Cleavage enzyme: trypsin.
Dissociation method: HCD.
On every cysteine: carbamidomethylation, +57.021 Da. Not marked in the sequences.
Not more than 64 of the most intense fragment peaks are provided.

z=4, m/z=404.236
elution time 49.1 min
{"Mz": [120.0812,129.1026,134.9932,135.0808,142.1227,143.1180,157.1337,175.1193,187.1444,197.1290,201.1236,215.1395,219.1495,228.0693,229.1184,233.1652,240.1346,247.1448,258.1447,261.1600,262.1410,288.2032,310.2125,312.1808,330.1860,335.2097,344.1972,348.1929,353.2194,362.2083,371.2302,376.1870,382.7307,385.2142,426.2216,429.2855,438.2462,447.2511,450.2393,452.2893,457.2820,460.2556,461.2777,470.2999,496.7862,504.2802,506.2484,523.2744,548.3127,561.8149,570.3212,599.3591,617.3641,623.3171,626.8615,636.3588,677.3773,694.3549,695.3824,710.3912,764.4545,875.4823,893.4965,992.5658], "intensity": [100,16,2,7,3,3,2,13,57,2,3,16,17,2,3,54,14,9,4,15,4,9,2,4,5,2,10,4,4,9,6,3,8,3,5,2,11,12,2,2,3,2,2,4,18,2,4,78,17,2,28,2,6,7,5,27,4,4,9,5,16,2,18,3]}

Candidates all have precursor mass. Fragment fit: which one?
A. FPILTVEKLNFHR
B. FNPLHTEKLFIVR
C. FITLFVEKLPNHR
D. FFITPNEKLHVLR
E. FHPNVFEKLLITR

C (FITLFVEKLPNHR).

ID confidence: 99%
Assigned peaks:
imm F 120.0812
y4 523.2744
int. IT-CO 187.1444
a2 233.1652
y9(2+) 570.3212
y5 636.3588
y8(2+) 496.7862
y7 893.4965
int. FV-CO 219.1495
y6 764.4545
int. IT 215.1395
b2 261.1600
int. EK-H2O 240.1346
y1 175.1193
y7(2+) 447.2511
y7-H2O(2+) 438.2462
b3-H2O 344.1972
int. FV 247.1448
b3 362.2083
y6(2+) 382.7307
int. EKL 371.2302
y3 426.2216
y10(2+) 626.8615
y2 312.1808
int. EK 258.1447
y4-NH3 506.2484
int. VEKL 470.2999
int. EKL-H2O 353.2194
y4(2+) 262.1410
b4-H2O 457.2820
int. VE-CO 201.1236
y8 992.5658
int. VE 229.1184
int. FVE 376.1870
int. TLFV 461.2777
int. FVEK 504.2802
int. IT-H2O 197.1290
y7-H2O 875.4823